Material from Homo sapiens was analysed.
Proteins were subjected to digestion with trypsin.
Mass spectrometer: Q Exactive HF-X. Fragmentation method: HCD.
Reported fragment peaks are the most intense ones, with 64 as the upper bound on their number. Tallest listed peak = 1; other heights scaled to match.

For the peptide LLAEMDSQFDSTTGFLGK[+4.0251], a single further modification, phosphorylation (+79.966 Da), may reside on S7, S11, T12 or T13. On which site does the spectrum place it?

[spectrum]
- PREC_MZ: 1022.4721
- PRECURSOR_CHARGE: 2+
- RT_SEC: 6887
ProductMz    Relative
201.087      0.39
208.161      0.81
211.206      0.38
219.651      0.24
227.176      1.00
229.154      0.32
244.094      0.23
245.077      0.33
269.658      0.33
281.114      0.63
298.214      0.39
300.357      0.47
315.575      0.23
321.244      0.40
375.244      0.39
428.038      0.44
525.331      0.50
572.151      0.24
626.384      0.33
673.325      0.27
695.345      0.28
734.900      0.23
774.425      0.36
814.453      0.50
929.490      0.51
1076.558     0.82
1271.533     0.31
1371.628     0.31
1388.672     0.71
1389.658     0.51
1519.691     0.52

Ion(s) y9 at 929.490 and y10 at 1076.558: match for S7, no match for S11. y9 at 929.490 and y10 at 1076.558: consistent with S7, not with T12. Modification at S7 explains y6 at 626.384, y9 at 929.490 and y10 at 1076.558; modification at T13 does not. Assigned site S7: LLAEMDS[+79.9663]QFDSTTGFLGK[+4.0251].

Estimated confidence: very high, 99%
Matched peaks: [(201.087, "int(AE)"), (208.161, "y2"), (227.176, "b2"), (298.214, "b3"), (321.244, "y3"), (525.331, "y5"), (626.384, "y6"), (673.325, "b6"), (929.490, "y9"), (1076.558, "y10"), (1371.628, "y12"), (1388.672, "y13-H3PO4"), (1519.691, "y14-H3PO4")]